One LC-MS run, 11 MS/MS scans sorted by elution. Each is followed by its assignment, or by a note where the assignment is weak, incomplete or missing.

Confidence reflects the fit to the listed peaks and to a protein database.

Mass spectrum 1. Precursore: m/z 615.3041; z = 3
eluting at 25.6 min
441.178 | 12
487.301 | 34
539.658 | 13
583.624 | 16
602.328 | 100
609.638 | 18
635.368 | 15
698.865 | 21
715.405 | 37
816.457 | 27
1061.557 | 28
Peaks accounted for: y4 at 487.30; y5 +D at 602.33; y6 +I at 715.41; y7 +T at 816.46; y10 +SGT at 1061.56; y13^2+ +PHT at 698.87; precursor-NH3^3+ at 609.64
First choice: QAM[+15.9949]TPHTSGTTIDAQLR (prob. 85%)
Intensity explained: 82%; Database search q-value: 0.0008

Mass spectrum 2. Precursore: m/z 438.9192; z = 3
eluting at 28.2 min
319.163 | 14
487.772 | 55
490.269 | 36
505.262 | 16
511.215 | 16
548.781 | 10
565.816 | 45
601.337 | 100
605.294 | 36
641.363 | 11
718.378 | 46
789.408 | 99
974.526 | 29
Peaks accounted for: y4 at 490.27; y5 +D at 605.29; y6 +L at 718.38; y7 +A at 789.41; y8 +K[+57.0215] at 974.53; y8^2+ at 487.77; y10^2+ +GV at 565.82; y11^2+ +A at 601.34
First choice: IAGVK[+57.0215]ALDSVER (prob. 90%)
Intensity explained: 87%; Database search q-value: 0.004

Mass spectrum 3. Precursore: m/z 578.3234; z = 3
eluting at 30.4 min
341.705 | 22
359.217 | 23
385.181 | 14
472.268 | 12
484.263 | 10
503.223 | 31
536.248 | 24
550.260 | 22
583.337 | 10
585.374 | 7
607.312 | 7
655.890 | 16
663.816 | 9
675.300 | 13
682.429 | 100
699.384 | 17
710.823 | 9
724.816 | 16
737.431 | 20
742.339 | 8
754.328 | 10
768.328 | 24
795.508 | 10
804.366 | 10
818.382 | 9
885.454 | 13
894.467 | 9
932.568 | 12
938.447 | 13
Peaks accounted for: y5 at 585.37; y6 +P at 682.43; y7 +I at 795.51; y8 +H at 932.57; y11^2+ +LQH at 655.89; y12^2+ +Y at 737.43; b8 at 938.45
First choice: ASTYLQHHIPLIPSR (prob. 90%)
Intensity explained: 36%; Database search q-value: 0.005

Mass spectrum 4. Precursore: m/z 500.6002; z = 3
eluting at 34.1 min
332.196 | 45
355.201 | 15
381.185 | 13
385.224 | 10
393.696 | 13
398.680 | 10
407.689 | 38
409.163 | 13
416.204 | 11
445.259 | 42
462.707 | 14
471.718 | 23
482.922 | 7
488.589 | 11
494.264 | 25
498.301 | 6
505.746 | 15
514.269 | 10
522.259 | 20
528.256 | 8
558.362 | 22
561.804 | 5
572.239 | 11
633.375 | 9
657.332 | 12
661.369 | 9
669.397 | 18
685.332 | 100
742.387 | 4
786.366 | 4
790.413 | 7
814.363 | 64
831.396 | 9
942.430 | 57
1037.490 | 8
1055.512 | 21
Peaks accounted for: y3 +ANK at 332.20; y5 +LI at 558.36; b3 +IRD at 385.22; b4 +L at 498.30; b5 +Y at 661.37; b6 +E[+23.9581] at 814.36; b6^2+ at 407.69; b7 +Q at 942.43; b7^2+ at 471.72; b8 +L at 1055.51; b8^2+ at 528.26; y6-NH3 at 669.40; y11-NH3^2+ at 685.33; b6-H2O^2+ at 398.68; b7-H2O^2+ at 462.71; b8-H2O at 1037.49; a5 at 633.38
First choice: IRDLYEQLIANK with an aluminium ion in place of three protons (+23.958 Da) (unlocalised) (prob. 90%)
Species: Arabidopsis thaliana

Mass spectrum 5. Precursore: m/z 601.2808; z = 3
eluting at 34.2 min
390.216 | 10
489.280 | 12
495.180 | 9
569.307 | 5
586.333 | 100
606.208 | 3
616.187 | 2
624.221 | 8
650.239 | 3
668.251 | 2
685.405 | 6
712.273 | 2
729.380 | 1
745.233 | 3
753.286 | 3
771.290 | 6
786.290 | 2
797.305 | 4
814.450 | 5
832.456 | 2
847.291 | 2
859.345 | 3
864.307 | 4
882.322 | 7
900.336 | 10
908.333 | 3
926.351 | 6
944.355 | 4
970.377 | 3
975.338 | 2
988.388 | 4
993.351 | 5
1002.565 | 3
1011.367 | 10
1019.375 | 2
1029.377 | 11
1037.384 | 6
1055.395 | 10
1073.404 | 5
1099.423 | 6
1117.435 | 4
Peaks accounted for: y3 +QSR at 390.22; y4 +V at 489.28; y5 +P at 586.33; y6 +V at 685.41; y7 +E at 814.45; b7 at 712.27; b8 +F at 859.35; b9 +E at 988.39; b10 +E at 1117.44; y5-NH3 at 569.31; b9-H2O at 970.38; b10-H2O at 1099.42
First choice: GTGITEEFEEVPVQSR + an aluminium ion in place of three protons (+23.958 Da) (site open) (prob. 40%)

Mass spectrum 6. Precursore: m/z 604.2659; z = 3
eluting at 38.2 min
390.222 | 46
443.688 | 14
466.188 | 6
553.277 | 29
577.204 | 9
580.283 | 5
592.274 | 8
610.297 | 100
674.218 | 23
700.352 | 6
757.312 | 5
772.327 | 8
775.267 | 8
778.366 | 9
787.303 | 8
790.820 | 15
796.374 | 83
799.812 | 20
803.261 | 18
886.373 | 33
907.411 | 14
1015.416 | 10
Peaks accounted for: y4 at 553.28; y5 +G at 610.30; y6 +W at 796.37; y12^2+ at 799.81; b6 at 772.33; b7 +N at 886.37; b8 +E at 1015.42; y6-H2O at 778.37; y7-H2O at 907.41; y12-H2O^2+ at 790.82
First choice: VIAWYDNEWGYSQR with an aluminium ion in place of three protons (+23.958 Da) (unlocalised) (prob. 40%)

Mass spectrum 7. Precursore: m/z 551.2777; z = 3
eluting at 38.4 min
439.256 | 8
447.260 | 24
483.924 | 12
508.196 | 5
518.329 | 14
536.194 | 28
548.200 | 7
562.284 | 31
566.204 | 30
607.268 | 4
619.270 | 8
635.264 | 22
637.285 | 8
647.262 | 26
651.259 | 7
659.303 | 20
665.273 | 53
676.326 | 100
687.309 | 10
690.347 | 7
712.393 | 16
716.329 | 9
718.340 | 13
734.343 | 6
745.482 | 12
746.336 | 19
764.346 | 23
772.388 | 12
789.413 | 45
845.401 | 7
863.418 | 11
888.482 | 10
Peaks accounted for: y5 at 447.26; y6 +D at 562.28; y7 +N at 676.33; y8 +L at 789.41; y9 +V at 888.48; b5 at 566.20; b6 +V at 665.27; b7 +V at 764.35; b8 +V at 863.42; y7-NH3 at 659.30; y8-NH3 at 772.39; b5-H2O at 548.20; b6-H2O at 647.26; b7-H2O at 746.34; b8-H2O at 845.40; internal-PLEV at 439.26
First choice: DSPLEVVVLNDSGGVK + an aluminium ion in place of three protons (+23.958 Da) (site open) (prob. 40%)

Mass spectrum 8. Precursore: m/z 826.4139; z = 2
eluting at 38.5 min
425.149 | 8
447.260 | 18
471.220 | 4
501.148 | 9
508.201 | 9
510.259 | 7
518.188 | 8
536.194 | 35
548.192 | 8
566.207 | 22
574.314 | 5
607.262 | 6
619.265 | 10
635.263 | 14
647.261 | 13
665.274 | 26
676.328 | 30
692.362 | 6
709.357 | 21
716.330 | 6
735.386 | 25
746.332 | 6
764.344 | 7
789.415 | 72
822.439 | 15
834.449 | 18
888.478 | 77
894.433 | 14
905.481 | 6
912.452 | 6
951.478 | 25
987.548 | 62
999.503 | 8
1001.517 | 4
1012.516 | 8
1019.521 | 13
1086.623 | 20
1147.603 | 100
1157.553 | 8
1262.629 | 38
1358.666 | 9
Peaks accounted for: y5 at 447.26; y7 +ND at 676.33; y8 +L at 789.42; y9 +V at 888.48; y10 +V at 987.55; y11 +V at 1086.62; b5 at 566.21; b6 +V at 665.27; b7 +V at 764.34; b5-H2O at 548.19; b6-H2O at 647.26; b7-H2O at 746.33
First choice: DSPLEVVVLNDSGGVK with an aluminium ion in place of three protons (+23.958 Da); the site is not settled (prob. 40%)

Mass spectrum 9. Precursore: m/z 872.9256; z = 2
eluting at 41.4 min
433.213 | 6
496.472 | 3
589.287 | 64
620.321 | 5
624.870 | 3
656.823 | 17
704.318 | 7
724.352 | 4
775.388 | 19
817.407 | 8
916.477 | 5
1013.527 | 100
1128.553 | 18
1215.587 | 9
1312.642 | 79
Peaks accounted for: y4 at 589.29; y5 +D at 704.32; y6 +L at 817.41; y7 +V at 916.48; y8 +P at 1013.53; y9 +D at 1128.55; y10 +S at 1215.59; y11 +P at 1312.64; y11^2+ at 656.82; b4 at 433.21
First choice: AVFDPSDPVLDPMWR (prob. 99%)
Intensity explained: 90%; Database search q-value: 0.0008; Species: Arabidopsis thaliana

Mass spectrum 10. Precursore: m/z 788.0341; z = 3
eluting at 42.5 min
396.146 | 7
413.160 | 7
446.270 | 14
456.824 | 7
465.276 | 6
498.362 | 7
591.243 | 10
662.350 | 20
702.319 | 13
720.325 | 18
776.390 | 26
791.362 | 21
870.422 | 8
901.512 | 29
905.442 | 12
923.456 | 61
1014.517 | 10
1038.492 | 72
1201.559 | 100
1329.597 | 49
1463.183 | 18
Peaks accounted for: y4 at 446.27; y6 +SE at 662.35; y7 +N at 776.39; y8 +F at 923.46; y9 +D at 1038.49; y10 +Y at 1201.56; y11 +Q at 1329.60; b7 at 720.33; b8 +A at 791.36; y8-H2O at 905.44; b4-H2O at 413.16; b7-H2O at 702.32
First choice: TVDDFAAAIEQYDFNSEIGTR (prob. 90%)
Intensity explained: 80%; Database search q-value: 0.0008

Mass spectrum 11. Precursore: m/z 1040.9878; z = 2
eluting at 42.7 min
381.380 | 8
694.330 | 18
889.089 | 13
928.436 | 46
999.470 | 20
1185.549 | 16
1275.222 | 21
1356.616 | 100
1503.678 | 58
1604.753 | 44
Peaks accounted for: y5 at 694.33; y7 +SF at 928.44; y8 +A at 999.47; y9 +W at 1185.55; y11 +GN at 1356.62; y12 +F at 1503.68; y13 +T at 1604.75
First choice: YLAETFGNWASFRPQYM (prob. 90%)
Intensity explained: 88%; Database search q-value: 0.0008

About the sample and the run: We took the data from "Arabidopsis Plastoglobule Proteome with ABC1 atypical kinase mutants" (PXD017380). The sample was sourced from Arabidopsis thaliana. Sample details: strain: Col-0; time: 2.5 weeks growth; medium: soil, 16 hour photoperiod. The protease here was trypsin. Spectrometer: Q Exactive.